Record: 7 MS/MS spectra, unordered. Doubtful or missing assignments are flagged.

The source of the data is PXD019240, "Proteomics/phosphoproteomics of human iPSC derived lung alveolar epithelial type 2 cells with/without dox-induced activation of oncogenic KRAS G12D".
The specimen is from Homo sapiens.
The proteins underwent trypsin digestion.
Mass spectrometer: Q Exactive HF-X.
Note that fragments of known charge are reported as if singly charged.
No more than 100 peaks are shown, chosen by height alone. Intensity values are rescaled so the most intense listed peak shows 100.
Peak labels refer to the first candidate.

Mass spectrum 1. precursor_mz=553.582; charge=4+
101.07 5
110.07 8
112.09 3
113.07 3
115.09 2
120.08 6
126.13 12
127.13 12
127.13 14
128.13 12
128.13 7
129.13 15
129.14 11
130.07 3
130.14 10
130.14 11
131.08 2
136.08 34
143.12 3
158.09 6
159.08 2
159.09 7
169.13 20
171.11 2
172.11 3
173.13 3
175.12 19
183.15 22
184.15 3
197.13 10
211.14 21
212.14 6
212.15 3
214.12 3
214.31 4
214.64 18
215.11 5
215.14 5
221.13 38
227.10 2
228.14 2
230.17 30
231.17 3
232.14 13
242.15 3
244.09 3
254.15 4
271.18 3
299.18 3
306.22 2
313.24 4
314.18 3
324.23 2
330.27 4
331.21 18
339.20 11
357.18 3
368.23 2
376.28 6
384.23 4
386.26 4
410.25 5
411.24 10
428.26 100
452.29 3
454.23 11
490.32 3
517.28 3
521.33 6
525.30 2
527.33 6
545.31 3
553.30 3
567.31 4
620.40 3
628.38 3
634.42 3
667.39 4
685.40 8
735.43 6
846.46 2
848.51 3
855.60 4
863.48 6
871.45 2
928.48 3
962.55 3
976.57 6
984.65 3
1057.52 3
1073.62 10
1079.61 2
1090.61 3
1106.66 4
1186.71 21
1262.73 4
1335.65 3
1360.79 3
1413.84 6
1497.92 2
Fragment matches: no ion series assigned
Candidates, best first: unknown

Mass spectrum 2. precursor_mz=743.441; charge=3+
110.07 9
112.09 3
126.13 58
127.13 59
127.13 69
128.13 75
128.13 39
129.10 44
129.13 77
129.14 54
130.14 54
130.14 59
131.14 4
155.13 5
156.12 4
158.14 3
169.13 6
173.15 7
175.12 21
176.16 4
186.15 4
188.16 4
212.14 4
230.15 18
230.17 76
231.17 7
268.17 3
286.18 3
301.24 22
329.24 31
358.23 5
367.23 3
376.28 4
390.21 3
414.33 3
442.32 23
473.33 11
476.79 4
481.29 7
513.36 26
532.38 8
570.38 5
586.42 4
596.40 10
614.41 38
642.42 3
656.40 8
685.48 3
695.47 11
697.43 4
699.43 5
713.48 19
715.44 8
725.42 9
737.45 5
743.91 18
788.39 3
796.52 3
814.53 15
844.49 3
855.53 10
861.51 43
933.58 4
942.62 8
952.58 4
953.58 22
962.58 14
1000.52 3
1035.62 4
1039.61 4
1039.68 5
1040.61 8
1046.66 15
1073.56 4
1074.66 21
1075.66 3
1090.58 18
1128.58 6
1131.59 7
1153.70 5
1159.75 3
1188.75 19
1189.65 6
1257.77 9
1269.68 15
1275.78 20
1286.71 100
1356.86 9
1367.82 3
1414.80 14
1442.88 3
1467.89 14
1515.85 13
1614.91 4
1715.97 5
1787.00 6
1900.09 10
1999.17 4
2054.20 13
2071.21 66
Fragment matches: no ion series assigned
Candidates, best first: no reliable match

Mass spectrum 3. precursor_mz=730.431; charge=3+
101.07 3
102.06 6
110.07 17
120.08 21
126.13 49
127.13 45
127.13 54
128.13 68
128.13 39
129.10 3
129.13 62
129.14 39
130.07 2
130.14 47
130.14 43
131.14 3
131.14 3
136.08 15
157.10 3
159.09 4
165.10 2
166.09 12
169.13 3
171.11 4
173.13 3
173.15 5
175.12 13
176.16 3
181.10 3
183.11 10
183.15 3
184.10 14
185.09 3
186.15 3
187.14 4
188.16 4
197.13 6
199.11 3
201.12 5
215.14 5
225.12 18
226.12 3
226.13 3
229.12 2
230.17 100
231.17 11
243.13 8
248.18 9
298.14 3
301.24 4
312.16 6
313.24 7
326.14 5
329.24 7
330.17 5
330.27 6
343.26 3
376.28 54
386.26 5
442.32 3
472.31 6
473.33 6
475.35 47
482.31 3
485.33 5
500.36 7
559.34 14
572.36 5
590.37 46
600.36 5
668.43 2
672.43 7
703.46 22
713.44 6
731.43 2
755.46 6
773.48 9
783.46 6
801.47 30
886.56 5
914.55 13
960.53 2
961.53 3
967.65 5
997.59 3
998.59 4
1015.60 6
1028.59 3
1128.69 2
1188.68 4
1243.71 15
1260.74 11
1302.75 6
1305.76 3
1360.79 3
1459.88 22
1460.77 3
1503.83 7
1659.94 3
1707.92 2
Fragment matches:
376.28 → y1
475.35 → y2
1459.88 → y11
343.26 → b1
801.47 → b5
1028.59 → b7
783.46 → b5-H2O
101.07 → Imm-Q
230.17 → whole tag
126.13 → reporter
127.13 → reporter
127.13 → reporter
128.13 → reporter
128.13 → reporter
129.13 → reporter
129.14 → reporter
130.14 → reporter
130.14 → reporter
131.14 → reporter
131.14 → reporter
231.17 → whole tag 13C
Candidates, best first:
  [TMT6plex]-IC[Carbamidomethyl]RAAARM[Oxidation]LLQNAVK[TMT6plex]: 0.40

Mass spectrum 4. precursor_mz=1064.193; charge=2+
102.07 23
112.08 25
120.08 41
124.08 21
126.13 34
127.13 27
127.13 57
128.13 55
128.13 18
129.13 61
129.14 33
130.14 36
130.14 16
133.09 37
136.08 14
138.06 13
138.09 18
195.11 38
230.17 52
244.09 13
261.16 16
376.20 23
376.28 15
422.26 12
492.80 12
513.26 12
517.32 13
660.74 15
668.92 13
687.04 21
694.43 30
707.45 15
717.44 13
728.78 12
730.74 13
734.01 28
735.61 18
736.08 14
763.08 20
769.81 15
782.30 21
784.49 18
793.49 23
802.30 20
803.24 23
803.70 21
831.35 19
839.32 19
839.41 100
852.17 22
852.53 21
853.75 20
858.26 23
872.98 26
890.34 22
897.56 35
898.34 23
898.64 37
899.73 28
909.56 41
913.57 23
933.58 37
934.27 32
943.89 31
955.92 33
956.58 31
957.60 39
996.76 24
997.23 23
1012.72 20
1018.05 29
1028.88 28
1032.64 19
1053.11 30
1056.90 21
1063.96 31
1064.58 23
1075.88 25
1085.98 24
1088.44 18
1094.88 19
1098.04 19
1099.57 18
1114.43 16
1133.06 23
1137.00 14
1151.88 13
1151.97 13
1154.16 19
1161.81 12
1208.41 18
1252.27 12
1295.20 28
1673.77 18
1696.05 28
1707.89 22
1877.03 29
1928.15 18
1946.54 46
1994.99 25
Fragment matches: no ion series assigned
Candidates, best first: no peptide assigned

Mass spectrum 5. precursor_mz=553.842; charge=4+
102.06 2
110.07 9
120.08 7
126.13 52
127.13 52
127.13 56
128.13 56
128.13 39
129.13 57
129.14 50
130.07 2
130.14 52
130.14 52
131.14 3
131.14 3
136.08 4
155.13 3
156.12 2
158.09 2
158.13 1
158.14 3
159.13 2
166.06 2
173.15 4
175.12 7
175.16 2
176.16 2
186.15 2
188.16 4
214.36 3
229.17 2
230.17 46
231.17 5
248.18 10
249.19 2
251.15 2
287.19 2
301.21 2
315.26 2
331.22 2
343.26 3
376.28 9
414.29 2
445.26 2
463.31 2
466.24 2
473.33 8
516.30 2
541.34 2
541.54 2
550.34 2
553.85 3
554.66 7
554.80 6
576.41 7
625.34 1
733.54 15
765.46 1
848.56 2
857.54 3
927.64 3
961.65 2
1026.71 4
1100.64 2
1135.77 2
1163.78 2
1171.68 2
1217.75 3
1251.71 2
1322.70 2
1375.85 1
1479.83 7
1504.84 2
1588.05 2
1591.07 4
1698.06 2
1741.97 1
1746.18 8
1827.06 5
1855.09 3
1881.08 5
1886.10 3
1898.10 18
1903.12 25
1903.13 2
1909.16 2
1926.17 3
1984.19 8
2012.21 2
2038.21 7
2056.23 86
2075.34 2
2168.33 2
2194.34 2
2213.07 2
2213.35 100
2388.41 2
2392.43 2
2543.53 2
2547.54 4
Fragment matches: no ion series assigned
Candidates, best first: no confident match

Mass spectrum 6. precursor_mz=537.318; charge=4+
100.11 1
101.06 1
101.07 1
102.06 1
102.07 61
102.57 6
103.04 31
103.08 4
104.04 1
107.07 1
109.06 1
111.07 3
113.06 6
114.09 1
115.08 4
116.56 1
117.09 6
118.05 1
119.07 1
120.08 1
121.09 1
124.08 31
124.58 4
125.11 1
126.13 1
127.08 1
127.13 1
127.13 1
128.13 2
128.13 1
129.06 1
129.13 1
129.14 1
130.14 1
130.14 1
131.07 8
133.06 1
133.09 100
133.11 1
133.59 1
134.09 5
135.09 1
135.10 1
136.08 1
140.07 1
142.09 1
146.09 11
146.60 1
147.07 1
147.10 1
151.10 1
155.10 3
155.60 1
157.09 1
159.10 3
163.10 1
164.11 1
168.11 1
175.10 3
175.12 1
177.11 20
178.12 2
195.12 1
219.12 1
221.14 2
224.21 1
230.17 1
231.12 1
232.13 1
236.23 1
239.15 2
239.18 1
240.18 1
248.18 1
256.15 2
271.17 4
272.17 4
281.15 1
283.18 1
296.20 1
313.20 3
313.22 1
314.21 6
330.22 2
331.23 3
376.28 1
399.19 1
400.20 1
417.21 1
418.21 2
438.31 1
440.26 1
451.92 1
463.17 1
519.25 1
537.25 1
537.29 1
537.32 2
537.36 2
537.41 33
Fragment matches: no ion series assigned
Candidates, best first: unidentified

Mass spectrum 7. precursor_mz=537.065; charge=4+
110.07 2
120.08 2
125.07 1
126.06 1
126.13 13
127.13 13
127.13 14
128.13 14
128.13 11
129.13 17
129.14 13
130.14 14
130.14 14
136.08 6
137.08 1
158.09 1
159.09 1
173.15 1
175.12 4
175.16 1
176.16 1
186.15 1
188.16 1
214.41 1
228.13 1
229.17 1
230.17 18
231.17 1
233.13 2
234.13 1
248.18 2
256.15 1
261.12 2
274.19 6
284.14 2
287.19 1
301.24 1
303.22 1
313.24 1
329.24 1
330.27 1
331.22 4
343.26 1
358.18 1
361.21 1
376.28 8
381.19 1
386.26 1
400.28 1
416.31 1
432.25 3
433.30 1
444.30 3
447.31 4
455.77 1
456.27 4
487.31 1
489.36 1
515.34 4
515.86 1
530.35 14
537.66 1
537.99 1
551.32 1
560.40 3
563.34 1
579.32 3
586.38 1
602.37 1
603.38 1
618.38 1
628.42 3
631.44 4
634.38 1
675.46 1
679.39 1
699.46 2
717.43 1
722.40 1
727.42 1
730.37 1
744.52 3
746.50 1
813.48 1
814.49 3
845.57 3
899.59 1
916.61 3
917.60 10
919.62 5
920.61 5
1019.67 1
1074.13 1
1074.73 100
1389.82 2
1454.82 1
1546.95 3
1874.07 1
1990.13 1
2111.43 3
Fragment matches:
175.12 → y1
274.19 → y2
361.21 → b1
432.25 → b2
579.32 → b3
158.09 → y1-NH3
722.40 → y6-NH3
1389.82 → b9-NH3
551.32 → a3
120.08 → Imm-F
230.17 → whole tag
126.13 → reporter
127.13 → reporter
127.13 → reporter
128.13 → reporter
128.13 → reporter
129.13 → reporter
129.14 → reporter
130.14 → reporter
130.14 → reporter
231.17 → whole tag 13C
Candidates, best first:
  [TMT6plex]-MAFVNSVAK[TMT6plex]PPRDVR: 0.60